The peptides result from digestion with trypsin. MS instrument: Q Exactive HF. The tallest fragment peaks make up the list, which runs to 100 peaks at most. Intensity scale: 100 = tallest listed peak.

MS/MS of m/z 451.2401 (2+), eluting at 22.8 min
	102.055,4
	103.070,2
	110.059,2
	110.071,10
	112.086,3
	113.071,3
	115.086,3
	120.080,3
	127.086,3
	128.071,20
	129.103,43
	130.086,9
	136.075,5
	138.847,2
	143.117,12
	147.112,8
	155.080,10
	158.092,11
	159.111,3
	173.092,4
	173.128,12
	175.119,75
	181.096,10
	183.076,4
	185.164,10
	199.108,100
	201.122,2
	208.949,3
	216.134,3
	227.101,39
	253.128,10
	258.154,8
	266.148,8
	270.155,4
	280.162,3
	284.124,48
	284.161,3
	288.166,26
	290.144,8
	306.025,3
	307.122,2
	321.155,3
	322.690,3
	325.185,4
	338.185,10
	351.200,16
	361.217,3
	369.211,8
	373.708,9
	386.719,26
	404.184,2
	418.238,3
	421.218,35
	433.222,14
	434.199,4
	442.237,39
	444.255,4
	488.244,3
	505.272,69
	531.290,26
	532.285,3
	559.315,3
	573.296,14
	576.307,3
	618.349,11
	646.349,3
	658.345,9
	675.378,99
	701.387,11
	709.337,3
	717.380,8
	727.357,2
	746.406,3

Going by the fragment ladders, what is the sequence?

The neutral mass calculated from the precursor m/z 451.2401 and charge 2+ is 900.466 Da.

y-ion series, C-terminus onward, starting at 19.018 (water plus a proton):
y1 175.119: +156.101 = R
y2 290.144: +115.025 = D
y3 418.238: +128.094 = K
y4 505.272: +87.034 = S
y5 618.349: +113.077 = L/I
y6 675.378: +57.029 = G
y7 746.406: +71.028 = A
Beyond the last y ion, up to the whole peptide (MH+): 155.07 = E with the terminal +26.02

In the b series, reading runs from the N-terminus and begins at a proton (1.007):
b2 227.101: +226.094 = maybe E + P; order not shown
b3 284.124: +57.023 = G
b? 727.357: +443.233 = a stretch that the mass alone does not identify
From the end of the b ladder to the whole peptide (MH+, less water): 156.11 = R

With a calculated mass of 900.466 Da, (+26)-EAGISKDR is the matched peptide. The steps do not tell L from I, so the letters chosen there are not shown by the ladders.

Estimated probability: 90%
Assignments: y1 at 175.119, y2 at 290.144, y3 at 418.238, y4 at 505.272, y5 at 618.349, y6 at 675.378, y6 2+ at 338.185, y7 at 746.406, y7 2+ at 373.708, b2 at 227.101, b3 at 284.124, b7 at 727.357, y1-NH3 at 158.092, y4-NH3 at 488.244, y6-NH3 at 658.345, b7-H2O at 709.337, a1 at 128.071, a2 at 199.108, precursor-H2O 2+ at 442.237, internal IS-CO at 173.128, internal IS at 201.122, internal SK at 216.134, imm E at 102.055, imm R-NH3 at 112.086